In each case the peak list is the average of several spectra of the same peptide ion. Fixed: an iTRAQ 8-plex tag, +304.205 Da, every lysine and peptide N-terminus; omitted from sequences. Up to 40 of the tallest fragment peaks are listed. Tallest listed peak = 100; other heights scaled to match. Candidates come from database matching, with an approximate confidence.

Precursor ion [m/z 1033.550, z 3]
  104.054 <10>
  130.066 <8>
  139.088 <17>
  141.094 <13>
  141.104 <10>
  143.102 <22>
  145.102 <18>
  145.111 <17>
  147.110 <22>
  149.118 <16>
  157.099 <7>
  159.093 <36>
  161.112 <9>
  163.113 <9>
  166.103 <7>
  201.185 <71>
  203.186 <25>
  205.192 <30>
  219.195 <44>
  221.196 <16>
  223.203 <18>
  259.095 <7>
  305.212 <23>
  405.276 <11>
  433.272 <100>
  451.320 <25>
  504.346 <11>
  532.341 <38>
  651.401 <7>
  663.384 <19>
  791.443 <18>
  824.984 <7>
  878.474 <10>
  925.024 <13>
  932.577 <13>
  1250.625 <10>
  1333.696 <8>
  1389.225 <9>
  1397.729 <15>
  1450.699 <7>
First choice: QVMQSWADAEWFLNRPALAEK [99%]
Molecular formula: C127[13C]14H216N36[15N]2O38S | Bonds covered: 10 of 20 | Order not shown by the fragments: W6-D8, A9-E10, W11-R15, P16-L18, A19-E20
Interpreted peaks: 451.320 (y1), 651.401 (y3), 932.577 (y6), 824.984 (y11(2+)), 925.024 (y13(2+)), 1333.696 (y20(2+)), 433.272 (b1), 532.341 (b2), 663.384 (b3), 791.443 (b4), 878.474 (b5), 1250.625 (b8), 1450.699 (b10), 405.276 (a1), 504.346 (a2), 104.054 (imm M), 159.093 (imm W), 305.212 (whole tag)

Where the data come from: This one is from Escherichia coli. The data were collected using HCD fragmentation.